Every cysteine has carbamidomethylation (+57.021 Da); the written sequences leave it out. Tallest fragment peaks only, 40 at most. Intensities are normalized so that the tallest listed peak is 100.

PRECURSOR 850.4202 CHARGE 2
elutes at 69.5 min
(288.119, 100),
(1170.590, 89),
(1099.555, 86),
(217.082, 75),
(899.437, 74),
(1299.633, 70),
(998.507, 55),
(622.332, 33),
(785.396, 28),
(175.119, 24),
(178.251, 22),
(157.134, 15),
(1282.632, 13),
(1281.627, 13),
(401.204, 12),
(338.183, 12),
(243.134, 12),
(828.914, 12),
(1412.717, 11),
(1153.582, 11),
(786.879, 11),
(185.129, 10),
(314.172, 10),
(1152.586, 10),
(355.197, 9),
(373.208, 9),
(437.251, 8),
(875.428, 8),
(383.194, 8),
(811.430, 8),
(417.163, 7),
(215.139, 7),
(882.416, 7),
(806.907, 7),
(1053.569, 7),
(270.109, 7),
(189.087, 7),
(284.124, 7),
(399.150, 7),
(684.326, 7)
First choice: TDALEATVNYGQVYR (very high, 99%)
PTMs: none | Calculated mass: 1698.8213 Da | Mass error: +2.7 ppm | Explained intensity: 89% | Cleavages seen: 12 of 14 | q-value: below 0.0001 | Precursor neutral mass: 1698.826 Da
Explained peaks:
(288.119, 100) (b3),
(1170.590, 89) (y10),
(1099.555, 86) (y9),
(217.082, 75) (b2),
(899.437, 74) (y7),
(1299.633, 70) (y11),
(998.507, 55) (y8),
(622.332, 33) (y5),
(785.396, 28) (y6),
(175.119, 24) (y1),
(178.251, 22) (?),
(157.134, 15) (internal AL-CO),
(1282.632, 13) (y11-H2O isotope),
(1281.627, 13) (y11-H2O),
(401.204, 12) (b4),
(338.183, 12) (y2),
(243.134, 12) (internal LE),
(828.914, 12) (?),
(1412.717, 11) (y12),
(1153.582, 11) (y10-H2O isotope),
(786.879, 11) (?),
(185.129, 10) (internal AL),
(314.172, 10) (internal ALE),
(1152.586, 10) (y10-H2O),
(355.197, 9) (?),
(373.208, 9) (a4),
(437.251, 8) (y3),
(875.428, 8) (?),
(383.194, 8) (b4-H2O),
(811.430, 8) (?),
(417.163, 7) (?),
(215.139, 7) (internal LE-CO),
(882.416, 7) (y7-NH3),
(806.907, 7) (?),
(1053.569, 7) (?),
(270.109, 7) (b3-H2O),
(189.087, 7) (a2),
(284.124, 7) (?),
(399.150, 7) (?),
(684.326, 7) (b7-H2O)

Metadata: The sample under study is from Moorella thermoacetica ATCC 39073. Experimental condition: strain: ATCC 39073. For digestion, trypsin was used. Acquisition details: instrument Orbitrap Fusion Lumos, fragmentation HCD.